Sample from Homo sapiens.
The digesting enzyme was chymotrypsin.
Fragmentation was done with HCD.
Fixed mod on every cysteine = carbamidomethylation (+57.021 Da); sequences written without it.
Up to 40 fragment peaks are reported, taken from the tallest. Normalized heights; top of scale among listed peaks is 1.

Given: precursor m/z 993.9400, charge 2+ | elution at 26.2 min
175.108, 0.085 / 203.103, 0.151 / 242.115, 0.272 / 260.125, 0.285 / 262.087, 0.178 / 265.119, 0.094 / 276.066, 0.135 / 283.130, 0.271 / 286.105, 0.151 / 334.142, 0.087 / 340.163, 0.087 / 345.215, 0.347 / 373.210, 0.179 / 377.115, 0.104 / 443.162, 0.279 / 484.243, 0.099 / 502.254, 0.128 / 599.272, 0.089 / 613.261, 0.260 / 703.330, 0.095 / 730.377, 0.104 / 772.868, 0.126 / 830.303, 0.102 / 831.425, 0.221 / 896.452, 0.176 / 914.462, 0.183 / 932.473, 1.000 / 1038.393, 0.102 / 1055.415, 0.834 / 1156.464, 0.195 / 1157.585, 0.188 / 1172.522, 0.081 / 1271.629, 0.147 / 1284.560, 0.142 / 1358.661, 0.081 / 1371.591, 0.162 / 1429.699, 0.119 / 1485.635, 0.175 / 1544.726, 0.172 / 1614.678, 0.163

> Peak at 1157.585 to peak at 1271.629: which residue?
It works out to 114.044, which fits asparagine (N) (residue mass 114.043).

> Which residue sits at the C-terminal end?
Tyrosine, symbol Y.

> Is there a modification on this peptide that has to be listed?
Nope.

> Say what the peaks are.
932.473 (b9); 1055.415 (y9); 345.215 (a4); 260.125 (b3); 443.162 (y3); 242.115 (b3-H2O); 283.130 (y2); 613.261 (PQNSAD internal); 831.425 (b8); 1156.464 (y10); 1157.585 (b11); 914.462 (b9-H2O); 373.210 (b4); 262.087 (CT internal); 1485.635 (y13); 1544.726 (b15); 1614.678 (y14); 1371.591 (y12); 203.103 (b2); 1271.629 (b12); 1284.560 (y11); 276.066 (DC internal); 502.254 (b5); 772.868 (b15^2); 1429.699 (b14); 377.115 (DCT internal); 830.303 (y7); 1038.393 (y9-NH3); 484.243 (b5-H2O); 703.330 (b7); 265.119 (y2-H2O); 599.272 (b6-NH3); 340.163 (PQN internal); 175.108 (a2); 1358.661 (b13)

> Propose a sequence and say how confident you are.
TTGIENSKTPQNSADCTY, confident, 99%

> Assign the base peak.
That's b9 at m/z 932.473, in other words the first 9 residues (TTGIENSKT), charge 1+.